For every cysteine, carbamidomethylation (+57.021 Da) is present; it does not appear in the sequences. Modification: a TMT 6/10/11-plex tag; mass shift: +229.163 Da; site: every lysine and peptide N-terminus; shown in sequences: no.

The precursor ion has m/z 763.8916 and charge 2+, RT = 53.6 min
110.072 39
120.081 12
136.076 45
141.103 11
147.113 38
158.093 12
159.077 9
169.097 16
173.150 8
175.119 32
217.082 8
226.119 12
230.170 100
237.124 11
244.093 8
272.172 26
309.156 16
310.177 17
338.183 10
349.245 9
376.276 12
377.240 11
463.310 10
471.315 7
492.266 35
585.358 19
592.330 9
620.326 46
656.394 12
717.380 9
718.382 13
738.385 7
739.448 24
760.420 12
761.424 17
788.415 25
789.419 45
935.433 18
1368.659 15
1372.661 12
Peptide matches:
* FN[Deamidated]EAQDESK (45%)
* FNEAQ[Deamidated]DESK (40%)
The peaks do not settle the modification site.
Organism: Drosophila melanogaster
Ions assigned, assuming the first:
110.072 39 ?
120.081 12 imm F
136.076 45 ?
141.103 11 ?
147.113 38 ?
158.093 12 ?
159.077 9 ?
169.097 16 ?
173.150 8 ?
175.119 32 ?
217.082 8 ?
226.119 12 ?
230.170 100 whole tag
237.124 11 ?
244.093 8 ?
272.172 26 ?
309.156 16 ?
310.177 17 ?
338.183 10 ?
349.245 9 a1
376.276 12 y1
377.240 11 b1
463.310 10 y2
471.315 7 ?
492.266 35 b2
585.358 19 ?
592.330 9 ?
620.326 46 ?
656.394 12 ?
717.380 9 ?
718.382 13 ?
738.385 7 ?
739.448 24 ?
760.420 12 ?
761.424 17 ?
788.415 25 ?
789.419 45 ?
935.433 18 b6
1368.659 15 ?
1372.661 12 ?

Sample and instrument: The analysed material came from Drosophila melanogaster. Sample conditions: extract: iPOND streptavidin pull-down of EdU-labelled nascent chromatin; multiplexed conditions: EdU pulse and thymidine chase replicates. For digestion, trypsin was used. The fragments were produced by HCD.